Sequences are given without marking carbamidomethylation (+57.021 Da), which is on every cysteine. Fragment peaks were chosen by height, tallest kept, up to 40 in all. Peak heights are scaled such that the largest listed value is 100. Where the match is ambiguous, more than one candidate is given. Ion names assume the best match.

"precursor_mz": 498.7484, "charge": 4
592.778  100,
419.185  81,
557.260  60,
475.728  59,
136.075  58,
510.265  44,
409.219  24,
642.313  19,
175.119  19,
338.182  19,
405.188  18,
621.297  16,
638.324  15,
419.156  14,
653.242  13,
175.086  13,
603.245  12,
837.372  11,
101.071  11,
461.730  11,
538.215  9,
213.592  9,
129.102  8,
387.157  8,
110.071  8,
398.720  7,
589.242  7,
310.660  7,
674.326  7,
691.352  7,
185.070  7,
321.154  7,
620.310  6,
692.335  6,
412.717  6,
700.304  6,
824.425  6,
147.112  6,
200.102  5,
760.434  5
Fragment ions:
Q immonium	101.071
H immonium	110.071
Y immonium	136.075
y1	175.119
internal AQ	200.102
y5-H2O++	310.660
y2-NH3	321.154
y2	338.182
y3	409.219
b7++	419.185
b8++	475.728
y4	510.265
b9++	557.260
b10++	592.778
y5-H2O	620.310
y5-NH3	621.297
y5	638.324
b11++	642.313
y6-H2O	691.352
y6-NH3	692.335
b6	700.304
b7	837.372
Ranked matches:
- REDMAPHIYAVAQTAYR (confidence 99%)
Formula: C87H134N26O26S
Precursor error: -1.9 ppm
Matched intensity: 78%
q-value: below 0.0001
Source protein: Unconventional myosin-XVIIIa (Myo18a, Q9JMH9)
Protein's organism: Mus musculus
Neutral mass: 1990.964 Da
Residues whose order the peaks leave open: R1-P6

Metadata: Taxonomy: Mus musculus. Sample details: material: brain lysate; extract: RNA pulldown eluate (biotin elution). Proteolysis: trypsin. Which instrument? Q Exactive HF.